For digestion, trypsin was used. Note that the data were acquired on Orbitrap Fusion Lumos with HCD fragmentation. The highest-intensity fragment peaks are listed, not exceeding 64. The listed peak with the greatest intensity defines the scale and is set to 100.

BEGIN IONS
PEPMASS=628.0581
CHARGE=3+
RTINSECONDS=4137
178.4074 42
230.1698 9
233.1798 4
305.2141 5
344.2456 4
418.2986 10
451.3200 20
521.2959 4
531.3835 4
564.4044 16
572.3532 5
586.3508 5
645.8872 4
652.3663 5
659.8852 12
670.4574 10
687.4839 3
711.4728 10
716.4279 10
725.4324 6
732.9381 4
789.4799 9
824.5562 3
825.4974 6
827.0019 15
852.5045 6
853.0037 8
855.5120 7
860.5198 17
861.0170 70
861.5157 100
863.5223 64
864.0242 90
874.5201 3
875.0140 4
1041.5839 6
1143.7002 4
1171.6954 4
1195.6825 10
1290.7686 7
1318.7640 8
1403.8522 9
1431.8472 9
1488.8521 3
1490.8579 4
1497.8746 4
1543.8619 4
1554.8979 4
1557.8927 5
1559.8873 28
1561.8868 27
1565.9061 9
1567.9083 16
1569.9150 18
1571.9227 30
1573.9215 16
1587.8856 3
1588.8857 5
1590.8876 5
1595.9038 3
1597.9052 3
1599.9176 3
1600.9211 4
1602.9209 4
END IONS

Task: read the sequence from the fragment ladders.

Precursor (3+) at m/z 628.0581: neutral mass 1881.152 Da.

y series, reading in from the C-terminus, initial value water plus a proton (19.018):
y1 451.3200: +432.3022 = K(+304.21)
y2 564.4044: +113.0844 = L/I
y3 711.4728: +147.0684 = F
y4 824.5562: +113.0834 = L/I
y? 1195.6825: +371.1263 = a gap (residues unknown)
The last y ion falls 686.48 short of MH+, which corresponds to a gap (residues unknown)

With a proton (1.007) as the starting point, the b ladder from the N-terminus reads:
b1 418.2986: +417.2913 = L/I with the terminal +304.21
b2 531.3835: +113.0849 = L/I
b3 687.4839: +156.1004 = R
b? 1171.6954: +484.2115 = a gap (residues unknown)
b? 1318.7640: +147.0686 = F
b? 1431.8472: +113.0832 = L/I
Subtracting water and the last b ion from MH+: 432.30 = K(+304.21)

Sequence with mass gaps: [TMTpro]-LLR[371.1263]LFLK[TMTpro]. Mass does not tell L from I, so L stands for either.

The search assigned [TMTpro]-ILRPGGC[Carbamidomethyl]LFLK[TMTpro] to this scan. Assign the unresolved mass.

PGGC[Carbamidomethyl] weighs 371.126, for the gap of 371.1263.
Total: 1881.152 Da calculated, 1881.152 Da from the precursor.

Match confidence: firm
Identified fragments: 451.3200 -> y1 | 564.4044 -> y2 | 659.8852 -> b9^2+ | 670.4574 -> b3-NH3 | 716.4279 -> b10^2+ | 711.4728 -> y3 | 1195.6825 -> y8 | 418.2986 -> b1 | 1431.8472 -> b10 | 1403.8522 -> a10 | 1318.7640 -> b9 | 1290.7686 -> a9 | 1041.5839 -> b7-NH3 | 586.3508 -> b8^2+ | 305.2141 -> cleaved tag | 344.2456 -> b3^2+ | 531.3835 -> b2 | 521.2959 -> b7-NH3^2+ | 1143.7002 -> a8 | 1171.6954 -> b8 | 732.9381 -> y10^2+ | 824.5562 -> y4 | 687.4839 -> b3